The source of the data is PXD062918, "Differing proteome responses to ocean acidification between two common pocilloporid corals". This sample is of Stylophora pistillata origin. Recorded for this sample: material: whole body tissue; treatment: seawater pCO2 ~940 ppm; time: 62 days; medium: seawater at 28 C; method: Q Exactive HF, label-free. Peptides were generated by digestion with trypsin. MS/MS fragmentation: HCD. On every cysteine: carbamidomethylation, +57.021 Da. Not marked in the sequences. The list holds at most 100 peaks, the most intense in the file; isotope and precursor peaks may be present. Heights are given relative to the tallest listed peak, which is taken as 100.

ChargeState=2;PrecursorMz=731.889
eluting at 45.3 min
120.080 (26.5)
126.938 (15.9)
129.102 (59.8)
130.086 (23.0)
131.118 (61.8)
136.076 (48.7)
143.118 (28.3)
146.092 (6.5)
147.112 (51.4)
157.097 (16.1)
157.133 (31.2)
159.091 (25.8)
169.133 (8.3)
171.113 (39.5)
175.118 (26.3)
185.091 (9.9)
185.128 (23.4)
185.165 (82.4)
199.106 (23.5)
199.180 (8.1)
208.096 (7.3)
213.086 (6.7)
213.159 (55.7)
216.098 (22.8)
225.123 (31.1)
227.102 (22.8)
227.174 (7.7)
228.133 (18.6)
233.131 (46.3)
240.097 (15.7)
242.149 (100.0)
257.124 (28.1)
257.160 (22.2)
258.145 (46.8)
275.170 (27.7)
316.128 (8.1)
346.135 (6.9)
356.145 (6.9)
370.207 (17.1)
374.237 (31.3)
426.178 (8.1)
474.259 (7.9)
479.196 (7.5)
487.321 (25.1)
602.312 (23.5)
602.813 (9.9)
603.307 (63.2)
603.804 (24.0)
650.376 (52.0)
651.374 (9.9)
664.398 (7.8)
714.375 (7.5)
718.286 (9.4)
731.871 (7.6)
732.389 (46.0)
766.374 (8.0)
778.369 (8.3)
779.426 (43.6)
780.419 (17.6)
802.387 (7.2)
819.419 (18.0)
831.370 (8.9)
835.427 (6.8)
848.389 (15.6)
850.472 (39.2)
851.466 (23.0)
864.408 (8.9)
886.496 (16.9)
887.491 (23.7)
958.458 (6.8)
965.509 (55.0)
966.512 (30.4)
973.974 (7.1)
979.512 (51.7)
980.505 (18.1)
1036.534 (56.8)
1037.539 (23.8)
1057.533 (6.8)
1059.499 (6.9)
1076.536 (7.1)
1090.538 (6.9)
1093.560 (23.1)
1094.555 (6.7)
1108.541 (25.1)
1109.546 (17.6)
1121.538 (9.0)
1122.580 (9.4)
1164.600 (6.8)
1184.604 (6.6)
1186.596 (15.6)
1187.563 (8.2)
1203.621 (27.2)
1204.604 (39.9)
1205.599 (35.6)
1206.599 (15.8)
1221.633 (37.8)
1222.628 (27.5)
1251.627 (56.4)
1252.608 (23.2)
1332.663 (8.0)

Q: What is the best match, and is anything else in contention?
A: LQQQWEYLVQK, 0.99

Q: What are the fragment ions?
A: 147.112 y1, 275.170 y2, 374.237 y3, 487.321 y4, 650.376 y5, 779.426 y6, 965.509 y7, 1093.560 y8, 1221.633 y9, 242.149 b2, 370.207 b3, 129.102 y1-H2O, 130.086 y1-NH3, 257.160 y2-H2O, 258.145 y2-NH3, 1076.536 y8-NH3, 1203.621 y9-H2O, 1204.604 y9-NH3, 602.312 y9-H2O++, 1332.663 y10-NH3, 225.123 b2-NH3, 136.076 Imm-Y, 159.091 Imm-W, 602.813 y9-H2O++ isotope, 651.374 y5 isotope, 966.512 y7 isotope, 1094.555 y8 isotope, 1205.599 y9-NH3 isotope, 1206.599 y9-NH3 2nd isotope, 1222.628 y9 isotope

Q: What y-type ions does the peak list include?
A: y1, y2, y3, y4, y5, y6, y7, y8 and y9.

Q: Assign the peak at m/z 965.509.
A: The m/z 965.509 peak is y7, meaning the last 7 residues (WEYLVQK), charge 1+.

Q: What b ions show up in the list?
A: b2 and b3.